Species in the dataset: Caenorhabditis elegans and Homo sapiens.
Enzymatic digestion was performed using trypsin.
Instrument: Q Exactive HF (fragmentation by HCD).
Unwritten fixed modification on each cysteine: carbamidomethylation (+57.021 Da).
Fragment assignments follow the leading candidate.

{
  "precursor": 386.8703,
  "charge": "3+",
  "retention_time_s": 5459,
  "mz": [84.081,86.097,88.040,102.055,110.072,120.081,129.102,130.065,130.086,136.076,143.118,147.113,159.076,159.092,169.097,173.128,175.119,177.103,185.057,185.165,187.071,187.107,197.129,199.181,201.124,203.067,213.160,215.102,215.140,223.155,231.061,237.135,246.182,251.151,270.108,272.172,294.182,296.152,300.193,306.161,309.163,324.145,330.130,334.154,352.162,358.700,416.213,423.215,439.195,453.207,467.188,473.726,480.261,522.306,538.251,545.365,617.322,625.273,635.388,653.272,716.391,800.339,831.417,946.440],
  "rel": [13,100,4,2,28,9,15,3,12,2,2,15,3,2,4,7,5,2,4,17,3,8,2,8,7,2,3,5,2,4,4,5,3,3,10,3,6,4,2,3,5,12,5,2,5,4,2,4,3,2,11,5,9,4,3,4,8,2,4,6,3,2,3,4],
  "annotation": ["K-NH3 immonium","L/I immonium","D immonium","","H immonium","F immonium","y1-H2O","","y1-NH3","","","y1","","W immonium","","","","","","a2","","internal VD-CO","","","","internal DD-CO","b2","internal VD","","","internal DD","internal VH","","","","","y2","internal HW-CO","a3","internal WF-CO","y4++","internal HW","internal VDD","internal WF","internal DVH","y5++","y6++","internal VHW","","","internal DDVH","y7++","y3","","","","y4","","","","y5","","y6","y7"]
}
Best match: IVDDVHWFK
Confidence: 0.99
Mods: none
Molecular formula: C56H79N13O14
Mass error: +1.8 ppm
Explained intensity: 76%
Bonds covered: 7 of 8
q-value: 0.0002
Order not shown by the fragments: I1-V2